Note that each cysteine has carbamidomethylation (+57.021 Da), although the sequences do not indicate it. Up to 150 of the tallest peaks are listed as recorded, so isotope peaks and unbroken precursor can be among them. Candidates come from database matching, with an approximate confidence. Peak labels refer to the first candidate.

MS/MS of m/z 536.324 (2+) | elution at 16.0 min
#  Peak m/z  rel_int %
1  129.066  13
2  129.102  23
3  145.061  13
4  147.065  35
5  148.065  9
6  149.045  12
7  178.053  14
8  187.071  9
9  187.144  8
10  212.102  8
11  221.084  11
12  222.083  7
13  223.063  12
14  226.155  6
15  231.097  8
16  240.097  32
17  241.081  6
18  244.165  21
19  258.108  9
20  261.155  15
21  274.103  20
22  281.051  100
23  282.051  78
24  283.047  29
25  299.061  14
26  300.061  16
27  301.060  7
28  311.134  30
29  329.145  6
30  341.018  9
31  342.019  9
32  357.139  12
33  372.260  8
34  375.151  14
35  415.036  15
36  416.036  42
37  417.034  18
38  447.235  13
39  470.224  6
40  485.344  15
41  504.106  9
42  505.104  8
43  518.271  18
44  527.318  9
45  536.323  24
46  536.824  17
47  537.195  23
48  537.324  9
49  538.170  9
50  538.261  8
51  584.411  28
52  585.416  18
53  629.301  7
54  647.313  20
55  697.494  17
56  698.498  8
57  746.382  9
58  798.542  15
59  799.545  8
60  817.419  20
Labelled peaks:
y2	244.165
y3	372.260
y4	485.344
y5	584.411
y6	697.494
y7	798.542
b2	145.061
b3	274.103
b4	375.151
y1-H2O	129.102
y2-H2O	226.155
b4-H2O	357.139
b5-H2O	470.224
prec-H2O^2+	527.318
prec^2+	536.323
prec^2+ iso1	536.824
prec^2+ iso2	537.324
y5 iso1	585.416
y6 iso1	698.498
y7 iso1	799.545
First choice: SGETIVLKPK 0.99
Modifications: none | Calculated mass: 1070.6336 Da | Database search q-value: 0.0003 | Observed mass: 1070.633 Da | Order taken from the database: S1-G2, P9-K10

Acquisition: Recorded for this sample: material: biological traces on historical clothing; extract: SDS-PAGE single band, trypsin digest. Proteolysis: trypsin. Instrument | Orbitrap Astral.